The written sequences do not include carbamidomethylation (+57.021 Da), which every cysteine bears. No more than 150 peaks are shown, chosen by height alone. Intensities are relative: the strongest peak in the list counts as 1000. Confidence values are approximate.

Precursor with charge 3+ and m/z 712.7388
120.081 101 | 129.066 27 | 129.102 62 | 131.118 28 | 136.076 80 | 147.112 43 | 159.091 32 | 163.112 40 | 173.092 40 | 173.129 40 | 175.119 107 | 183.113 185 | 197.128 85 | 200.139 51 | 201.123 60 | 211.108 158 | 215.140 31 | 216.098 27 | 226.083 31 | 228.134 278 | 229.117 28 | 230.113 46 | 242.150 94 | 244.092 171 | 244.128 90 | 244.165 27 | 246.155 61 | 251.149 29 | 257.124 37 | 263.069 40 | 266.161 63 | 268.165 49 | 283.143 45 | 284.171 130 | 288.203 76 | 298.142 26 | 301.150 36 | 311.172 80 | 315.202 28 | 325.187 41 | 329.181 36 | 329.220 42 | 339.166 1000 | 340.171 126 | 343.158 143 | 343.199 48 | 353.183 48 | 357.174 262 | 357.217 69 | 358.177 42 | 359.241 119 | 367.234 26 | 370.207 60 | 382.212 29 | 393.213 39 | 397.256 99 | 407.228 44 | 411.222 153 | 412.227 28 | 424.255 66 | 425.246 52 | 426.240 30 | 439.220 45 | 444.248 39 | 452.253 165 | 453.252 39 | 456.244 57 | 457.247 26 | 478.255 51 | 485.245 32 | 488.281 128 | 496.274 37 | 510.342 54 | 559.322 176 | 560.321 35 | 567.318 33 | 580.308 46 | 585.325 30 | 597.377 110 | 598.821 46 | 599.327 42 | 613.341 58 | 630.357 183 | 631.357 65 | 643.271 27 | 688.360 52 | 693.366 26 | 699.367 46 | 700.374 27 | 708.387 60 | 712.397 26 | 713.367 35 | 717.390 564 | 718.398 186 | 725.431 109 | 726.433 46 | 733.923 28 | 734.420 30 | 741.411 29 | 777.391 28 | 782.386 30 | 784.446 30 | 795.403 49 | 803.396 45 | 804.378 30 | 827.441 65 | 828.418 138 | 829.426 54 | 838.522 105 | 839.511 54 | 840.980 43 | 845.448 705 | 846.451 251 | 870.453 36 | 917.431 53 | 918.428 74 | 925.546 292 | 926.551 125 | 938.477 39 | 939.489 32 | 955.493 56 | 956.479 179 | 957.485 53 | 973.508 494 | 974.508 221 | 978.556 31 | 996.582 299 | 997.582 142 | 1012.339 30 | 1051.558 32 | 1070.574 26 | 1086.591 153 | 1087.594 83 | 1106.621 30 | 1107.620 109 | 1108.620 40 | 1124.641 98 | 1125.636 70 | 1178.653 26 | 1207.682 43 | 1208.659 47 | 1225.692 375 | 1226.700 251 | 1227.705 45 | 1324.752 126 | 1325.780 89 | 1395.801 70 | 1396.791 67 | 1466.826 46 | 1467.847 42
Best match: INEVLTAAVTQASLQSIIHK
Probability correct: 99%
Could also be: none
Modifications: none | Chemical formula: C94H162N26O30 | Source protein: WW domain-containing adapter protein with coiled-coil (WAC, Q9BTA9) | Position in protein: 386-405 | Observed mass: 2135.195 Da | Order not shown by the fragments: I1-N2
Assigned peaks: b3-H2O (339.166), y11 (1225.692), y9 (996.582), y8 (925.546), b2 (228.134), b3 (357.174), y11 13C (1226.700), b2-NH3 (211.108), internal NEV (343.158), y9 13C (997.582), y2 (284.171), y12 (1324.752), b3-H2O 13C (340.171), y8 13C (926.551), y5 (597.377), y10-NH3 (1107.620), y6 (725.431), y7 (838.522), y3 (397.256), y10 (1124.641), internal AAV (242.150), internal TAA (244.128), y10 13C (1125.636), y13 (1395.801), y2-H2O (266.161), y1-H2O (129.102), y11^2 (613.341), b4 (456.244), y4 (510.342), a2 (200.139), internal TAAV (343.199), y11-NH3 (1208.659), y6 13C (726.433), y14 (1466.826), y11 13C2 (1227.705), b4-NH3 (439.220), y1 (147.112), y16^2 (840.980), y11-H2O (1207.682), b3 13C (358.177), y10-NH3 13C (1108.620), internal TQA (301.150), a3 (329.181), y9-H2O (978.556), y15^2 (784.446), y10-H2O (1106.621), y14^2 13C (734.420), b7 (741.411), y14^2 (733.923), b4 13C (457.247)

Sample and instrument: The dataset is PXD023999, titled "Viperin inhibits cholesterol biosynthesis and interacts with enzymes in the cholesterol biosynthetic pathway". Organism of origin: Homo sapiens. The sample: strain: HEK293T; material: cells; genotype: 3x-FLAG-viperin overexpression; treatment: anti-FLAG pull-down; extract: anti-FLAG immunoprecipitation. Proteolytic enzyme: trypsin. The instrument in this experiment was Orbitrap Fusion; ions were fragmented by HCD.